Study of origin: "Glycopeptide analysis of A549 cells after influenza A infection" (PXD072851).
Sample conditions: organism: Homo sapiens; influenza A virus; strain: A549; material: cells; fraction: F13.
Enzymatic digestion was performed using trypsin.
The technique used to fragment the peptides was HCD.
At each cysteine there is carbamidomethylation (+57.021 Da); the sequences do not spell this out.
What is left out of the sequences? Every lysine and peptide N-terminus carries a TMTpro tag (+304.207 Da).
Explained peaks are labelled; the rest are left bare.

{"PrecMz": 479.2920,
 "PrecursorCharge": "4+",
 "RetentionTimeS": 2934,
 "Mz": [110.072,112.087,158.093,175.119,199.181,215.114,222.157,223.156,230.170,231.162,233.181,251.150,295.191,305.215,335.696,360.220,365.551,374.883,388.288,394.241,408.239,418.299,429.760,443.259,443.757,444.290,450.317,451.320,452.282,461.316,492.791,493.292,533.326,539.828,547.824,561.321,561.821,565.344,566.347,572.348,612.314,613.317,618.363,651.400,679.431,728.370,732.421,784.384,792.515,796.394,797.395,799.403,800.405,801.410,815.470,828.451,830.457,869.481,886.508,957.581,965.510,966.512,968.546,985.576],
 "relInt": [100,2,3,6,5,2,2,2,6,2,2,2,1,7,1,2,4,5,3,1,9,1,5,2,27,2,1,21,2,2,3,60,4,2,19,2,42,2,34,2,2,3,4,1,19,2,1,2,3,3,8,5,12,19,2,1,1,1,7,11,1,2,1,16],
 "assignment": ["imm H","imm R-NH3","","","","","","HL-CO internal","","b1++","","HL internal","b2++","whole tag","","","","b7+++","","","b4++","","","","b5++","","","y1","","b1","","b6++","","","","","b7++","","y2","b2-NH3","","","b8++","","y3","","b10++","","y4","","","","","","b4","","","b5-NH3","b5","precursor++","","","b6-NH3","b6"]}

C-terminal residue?
Lysine, symbol K.

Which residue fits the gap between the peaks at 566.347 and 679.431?
A difference of 113.084 is observed; it matches leucine or isoleucine (L/I), residue mass 113.084.

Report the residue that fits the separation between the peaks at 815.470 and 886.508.
That is a gap of 71.038, so it matches alanine (A) (residue mass 71.037).

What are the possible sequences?
1) RQPEAVHLLDK	high, 99%

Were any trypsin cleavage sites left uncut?
missed=1; after R1.

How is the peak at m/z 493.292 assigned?
The ion b6++ gives the peak at m/z 493.292; it corresponds to the first 6 residues (RQPEAV), charge 2+.